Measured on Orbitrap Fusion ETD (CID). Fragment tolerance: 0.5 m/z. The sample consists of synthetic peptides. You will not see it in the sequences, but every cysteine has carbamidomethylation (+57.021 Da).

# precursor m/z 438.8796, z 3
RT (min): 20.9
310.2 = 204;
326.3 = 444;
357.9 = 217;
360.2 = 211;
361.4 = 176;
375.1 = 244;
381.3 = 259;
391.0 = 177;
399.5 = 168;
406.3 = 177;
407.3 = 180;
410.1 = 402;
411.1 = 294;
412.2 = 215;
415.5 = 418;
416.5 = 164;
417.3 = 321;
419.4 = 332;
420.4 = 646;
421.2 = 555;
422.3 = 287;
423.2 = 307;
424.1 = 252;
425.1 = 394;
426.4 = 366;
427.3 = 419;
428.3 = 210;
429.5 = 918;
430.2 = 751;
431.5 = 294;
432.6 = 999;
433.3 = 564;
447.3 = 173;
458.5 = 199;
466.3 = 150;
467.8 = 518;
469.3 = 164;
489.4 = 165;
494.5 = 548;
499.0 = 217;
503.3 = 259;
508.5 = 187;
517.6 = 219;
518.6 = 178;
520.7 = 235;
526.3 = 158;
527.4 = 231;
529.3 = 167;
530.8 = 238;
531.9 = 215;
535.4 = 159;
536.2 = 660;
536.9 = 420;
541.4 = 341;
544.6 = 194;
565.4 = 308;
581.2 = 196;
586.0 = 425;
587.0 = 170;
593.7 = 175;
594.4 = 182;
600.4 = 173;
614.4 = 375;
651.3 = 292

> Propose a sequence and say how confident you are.
SGVHGPEGFHYK
ID confidence: 99%
Other contenders: n/a

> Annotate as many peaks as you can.
310.2: y2 | 381.3: b4 | 447.3: y3 | 467.8: y8^2 | 503.3: b10^2 | 535.4: b6 | 536.2: y9^2 | 586.0: y10^2 | 594.4: y4 | 614.4: y11^2 | 651.3: y5